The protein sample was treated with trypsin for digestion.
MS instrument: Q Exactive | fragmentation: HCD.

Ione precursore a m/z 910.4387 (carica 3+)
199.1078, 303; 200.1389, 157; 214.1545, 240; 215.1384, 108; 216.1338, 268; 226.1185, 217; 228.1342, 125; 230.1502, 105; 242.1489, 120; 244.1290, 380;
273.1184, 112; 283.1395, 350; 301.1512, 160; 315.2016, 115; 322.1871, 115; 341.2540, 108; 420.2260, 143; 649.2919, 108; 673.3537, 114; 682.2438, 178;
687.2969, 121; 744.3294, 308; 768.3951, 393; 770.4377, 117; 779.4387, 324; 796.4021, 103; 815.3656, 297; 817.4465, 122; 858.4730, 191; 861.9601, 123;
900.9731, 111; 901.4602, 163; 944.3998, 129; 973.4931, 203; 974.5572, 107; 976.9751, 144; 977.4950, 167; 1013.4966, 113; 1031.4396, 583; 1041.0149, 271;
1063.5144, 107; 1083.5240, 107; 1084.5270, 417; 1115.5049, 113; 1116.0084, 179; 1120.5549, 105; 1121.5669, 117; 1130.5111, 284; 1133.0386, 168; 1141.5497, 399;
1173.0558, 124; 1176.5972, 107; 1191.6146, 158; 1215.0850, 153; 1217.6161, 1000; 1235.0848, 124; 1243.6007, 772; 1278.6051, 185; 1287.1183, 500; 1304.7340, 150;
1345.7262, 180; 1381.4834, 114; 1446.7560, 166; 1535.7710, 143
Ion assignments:
- 214.1545: int(LQ-CO)
- 215.1384: int(LT)
- 216.1338: a2
- 226.1185: b2-H2O
- 230.1502: int(TK)
- 242.1489: int(LQ)
- 244.1290: b2
- 283.1395: b3-H2O
- 301.1512: b3
- 649.2919: b6
- 673.3537: y11++
- 858.4730: y7
- 861.9601: y14++
- 973.4931: y8
- 976.9751: y16++
- 1041.0149: y18++
- 1084.5270: y19++
- 1120.5549: y9
- 1121.5669: y9 isotope
- 1133.0386: y20-NH3++
- 1141.5497: y20++
- 1215.0850: y21++
- 1217.6161: y10
- 1235.0848: y22-NH3++
- 1243.6007: y22++
- 1278.6051: y23-NH3++
- 1287.1183: y23++
- 1345.7262: y11
- 1446.7560: y12
Peptide: (cam)-VSGFNSGADDYLTKPFDLEELQAR, 80% / something else, 20%
Observed mass: 2728.294 Da